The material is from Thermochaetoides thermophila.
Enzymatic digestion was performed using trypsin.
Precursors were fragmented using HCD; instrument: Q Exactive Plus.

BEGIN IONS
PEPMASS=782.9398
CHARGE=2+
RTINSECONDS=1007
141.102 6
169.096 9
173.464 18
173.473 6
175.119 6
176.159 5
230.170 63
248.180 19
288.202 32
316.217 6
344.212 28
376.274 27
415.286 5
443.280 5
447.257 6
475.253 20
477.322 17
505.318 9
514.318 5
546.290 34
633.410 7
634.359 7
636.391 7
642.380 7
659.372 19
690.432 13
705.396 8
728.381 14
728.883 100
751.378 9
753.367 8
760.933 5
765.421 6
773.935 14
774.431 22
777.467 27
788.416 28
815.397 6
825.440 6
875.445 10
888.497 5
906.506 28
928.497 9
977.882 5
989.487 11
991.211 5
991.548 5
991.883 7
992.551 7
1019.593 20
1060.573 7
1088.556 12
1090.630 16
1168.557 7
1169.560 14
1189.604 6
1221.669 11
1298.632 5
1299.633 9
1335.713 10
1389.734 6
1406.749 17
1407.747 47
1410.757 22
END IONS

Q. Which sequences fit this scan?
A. [TMT6plex]-NMAIESGGVTK[TMT6plex], probability 99%

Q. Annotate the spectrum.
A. 230.170 = whole tag | 316.217 = a1 | 344.212 = b1 | 376.274 = y1 | 447.257 = a2 | 475.253 = b2 | 477.322 = y2 | 546.290 = b3 | 633.410 = y4 | 659.372 = b4 | 690.432 = y5 | 773.935 = prec-H2O++ | 774.431 = prec-NH3++ | 777.467 = y6 | 788.416 = b5 | 875.445 = b6 | 888.497 = y7-H2O | 906.506 = y7 | 989.487 = b8 | 1019.593 = y8 | 1088.556 = b9 | 1090.630 = y9 | 1189.604 = b10 | 1221.669 = y10

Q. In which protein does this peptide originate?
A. Mitochondrial carrier protein rim2-like protein (CTHT_0011570, G0S0X4, Chaetomium thermophilum), residues 207 to 217.

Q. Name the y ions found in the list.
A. y1, y2, y4, y5, y6, y7, y8, y9 and y10.

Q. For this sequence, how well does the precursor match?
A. We calculate m/z 782.9421, so the error is -2.9 ppm.